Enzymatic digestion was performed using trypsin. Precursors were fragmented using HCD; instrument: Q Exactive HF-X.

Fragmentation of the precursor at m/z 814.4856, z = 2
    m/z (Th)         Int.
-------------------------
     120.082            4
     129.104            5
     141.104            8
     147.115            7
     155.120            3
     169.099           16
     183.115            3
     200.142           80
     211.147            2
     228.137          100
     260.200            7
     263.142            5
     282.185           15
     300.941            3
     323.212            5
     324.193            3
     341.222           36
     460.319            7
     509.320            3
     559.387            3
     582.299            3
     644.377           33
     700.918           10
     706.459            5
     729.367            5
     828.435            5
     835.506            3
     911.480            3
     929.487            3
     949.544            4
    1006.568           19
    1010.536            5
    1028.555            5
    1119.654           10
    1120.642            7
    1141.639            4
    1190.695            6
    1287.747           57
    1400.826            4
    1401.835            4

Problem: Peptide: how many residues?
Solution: The peptide is 15 residues long.

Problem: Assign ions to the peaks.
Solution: 147.115 is y(1)+ +K, 260.200 is y(2)+ +I, 460.319 is y(4)+ +TV, 559.387 is y(5)+ +V, 706.459 is y(6)+ +F, 835.506 is y(7)+ +E, 949.544 is y(8)+ +N, 1006.568 is y(9)+ +G, 1119.654 is y(10)+ +L, 1190.695 is y(11)+ +A, 1287.747 is y(12)+ +P, 644.377 is y(12)++, 1400.826 is y(13)+ +L, 700.918 is y(13)++, 228.137 is b(2)+ +NI, 341.222 is b(3)+ +L, 509.320 is b(5)+ +PA, 129.104 is y(1)-H2O+, 323.212 is b(3)-H2O+, 324.193 is b(3)-NH3+, 200.142 is a(2)+, 141.104 is int(PA-CO), 169.099 is int(PA), 211.147 is int(LP), 282.185 is int(LPA), 582.299 is int(PALGNE), 120.082 is Imm-F, 1401.835 is y(13)+ 13C

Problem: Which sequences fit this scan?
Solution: NILPALGNEFVTVIK
Match probability: 99%

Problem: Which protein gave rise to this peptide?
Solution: ABC transporter substrate-binding protein/permease (KIJ07_08450, A0ABS7V4T5, Leuconostoc gelidum), residues 416 to 430 (shared; other genes: 3).

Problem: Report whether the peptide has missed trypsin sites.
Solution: None were missed.

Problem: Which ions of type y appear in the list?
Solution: y1, y2, y4, y5, y6, y7, y8, y9, y10, y11, y12 and y13.

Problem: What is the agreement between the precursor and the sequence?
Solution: The mass error is +13.6 ppm, as the calculated m/z is 814.4745.